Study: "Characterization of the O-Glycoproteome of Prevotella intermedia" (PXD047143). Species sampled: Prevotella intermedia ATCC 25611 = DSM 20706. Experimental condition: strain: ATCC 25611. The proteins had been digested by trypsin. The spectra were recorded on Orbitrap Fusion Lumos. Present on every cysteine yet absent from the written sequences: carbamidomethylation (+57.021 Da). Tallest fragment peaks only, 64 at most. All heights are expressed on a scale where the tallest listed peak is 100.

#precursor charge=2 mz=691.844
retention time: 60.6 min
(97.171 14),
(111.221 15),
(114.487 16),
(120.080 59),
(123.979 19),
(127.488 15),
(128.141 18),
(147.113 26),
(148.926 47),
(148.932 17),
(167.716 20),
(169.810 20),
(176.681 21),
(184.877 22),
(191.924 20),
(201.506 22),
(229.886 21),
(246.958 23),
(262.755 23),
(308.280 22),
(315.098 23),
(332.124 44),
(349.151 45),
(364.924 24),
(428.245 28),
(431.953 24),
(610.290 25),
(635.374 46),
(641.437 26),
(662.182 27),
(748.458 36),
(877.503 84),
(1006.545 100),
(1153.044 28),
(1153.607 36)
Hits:
1. NDFEEIFELVK	0.99
Cleavages seen: 6 of 10
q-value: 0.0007
Measured neutral mass: 1381.673 Da
Order not shown by the fragments: N1-D2, F7-V10
Annotated peaks: 120.08 (Imm-F) | 147.11 (y1+) | 349.15 (a3+) | 635.37 (y5+) | 748.46 (y6+) | 877.50 (y7+) | 1006.55 (y8+) | 1153.61 (y9+)